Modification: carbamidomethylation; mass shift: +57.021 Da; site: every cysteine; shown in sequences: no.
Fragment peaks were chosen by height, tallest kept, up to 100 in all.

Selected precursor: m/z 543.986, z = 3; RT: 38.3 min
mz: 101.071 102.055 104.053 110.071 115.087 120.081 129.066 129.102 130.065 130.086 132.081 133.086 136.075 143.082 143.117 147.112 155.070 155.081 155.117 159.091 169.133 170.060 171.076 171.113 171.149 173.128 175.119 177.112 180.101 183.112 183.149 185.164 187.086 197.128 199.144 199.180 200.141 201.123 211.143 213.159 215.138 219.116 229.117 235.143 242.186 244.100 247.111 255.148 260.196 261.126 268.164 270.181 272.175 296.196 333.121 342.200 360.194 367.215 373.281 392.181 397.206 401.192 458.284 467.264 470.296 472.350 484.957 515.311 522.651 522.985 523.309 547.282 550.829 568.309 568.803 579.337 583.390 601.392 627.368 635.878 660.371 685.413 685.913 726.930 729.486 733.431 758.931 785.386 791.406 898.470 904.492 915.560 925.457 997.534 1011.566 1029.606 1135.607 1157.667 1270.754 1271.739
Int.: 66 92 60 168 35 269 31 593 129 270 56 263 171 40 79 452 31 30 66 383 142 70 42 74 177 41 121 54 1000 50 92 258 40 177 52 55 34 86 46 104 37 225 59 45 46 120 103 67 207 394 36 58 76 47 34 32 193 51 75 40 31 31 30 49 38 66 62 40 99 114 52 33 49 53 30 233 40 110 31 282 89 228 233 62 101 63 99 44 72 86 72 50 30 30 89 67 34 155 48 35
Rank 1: IM[Oxidation]VLGANWKEVLLK - 99%
Mods: oxidation on M2
Monoisotopic mass: 1628.9324 Da
Cleavages seen: 13 of 13
Source protein: SEC14-like protein 2 (SEC14L2, O76054)
Location: 217-230
Organism: Homo sapiens
Observed mass: 1628.936 Da
Fragment assignments:
| m/z | ion |
|---|---|
| 102.055 | E immonium |
| 104.053 | M immonium |
| 129.102 | y1-H2O |
| 130.086 | y1-NH3 |
| 147.112 | y1 |
| 159.091 | W immonium |
| 197.128 | b2-CH4SO |
| 242.186 | y2-H2O |
| 260.196 | y2 |
| 261.126 | b2 |
| 270.181 | int. VLG |
| 296.196 | b3-CH4SO |
| 342.200 | int. EVL |
| 360.194 | b3 |
| 373.281 | y3 |
| 458.284 | y7^2+ |
| 470.296 | int. KEVL |
| 472.350 | y4 |
| 515.311 | y8^2+ |
| 522.651 | p-CH4SO^3+ |
| 522.985 | p-CH4SO^3+ 13C |
| 550.829 | y9^2+ |
| 579.337 | y10^2+ |
| 601.392 | y5 |
| 627.368 | y11-NH3^2+ |
| 635.878 | y11^2+ |
| 685.413 | y12^2+ |
| 685.913 | y12^2+ 13C |
| 726.930 | y13-CH4SO^2+ |
| 729.486 | y6 |
| 758.931 | y13^2+ |
| 915.560 | y7 |
| 1029.606 | y8 |
| 1157.667 | y10 |
| 1270.754 | y11 |

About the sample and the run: The analysed material came from Homo sapiens. Targeted quantitative mass spectrometry of ERK phospho-forms (unphosphorylated, mono- and doubly phosphorylated peptides) on a Q Exactive. Proteolytic enzyme: trypsin. Fragmentation | HCD.